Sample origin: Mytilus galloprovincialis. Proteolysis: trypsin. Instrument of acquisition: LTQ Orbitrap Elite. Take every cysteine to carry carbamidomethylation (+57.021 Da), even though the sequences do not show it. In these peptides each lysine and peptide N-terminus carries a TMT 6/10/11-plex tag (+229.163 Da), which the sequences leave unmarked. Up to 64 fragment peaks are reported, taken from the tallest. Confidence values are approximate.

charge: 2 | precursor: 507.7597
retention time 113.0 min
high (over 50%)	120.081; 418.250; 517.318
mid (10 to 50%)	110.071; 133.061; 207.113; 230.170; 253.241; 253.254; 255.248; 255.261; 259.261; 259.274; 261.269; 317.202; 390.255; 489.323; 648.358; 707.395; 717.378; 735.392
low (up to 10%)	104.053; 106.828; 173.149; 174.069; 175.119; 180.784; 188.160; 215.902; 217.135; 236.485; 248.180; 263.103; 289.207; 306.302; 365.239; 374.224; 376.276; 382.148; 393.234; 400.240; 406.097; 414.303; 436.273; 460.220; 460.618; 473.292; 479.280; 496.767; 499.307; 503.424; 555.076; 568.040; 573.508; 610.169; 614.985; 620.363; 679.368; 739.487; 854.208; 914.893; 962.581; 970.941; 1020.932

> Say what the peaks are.
immonium M 104.053 | immonium F 120.081 | y1+ 133.061 | intact tag 230.170 | y2-NH3+ 263.103 | a1+ 289.207 | b1+ 317.202 | a2+ 390.255 | b2-H2O+ 400.240 | b2+ 418.250 | a3+ 489.323 | b3-H2O+ 499.307 | b3+ 517.318 | a4+ 620.363 | b4+ 648.358 | a5+ 707.395 | b5-H2O+ 717.378 | b5+ 735.392

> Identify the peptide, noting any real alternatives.
STVMSFN, probability 0.95

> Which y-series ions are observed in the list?
y1.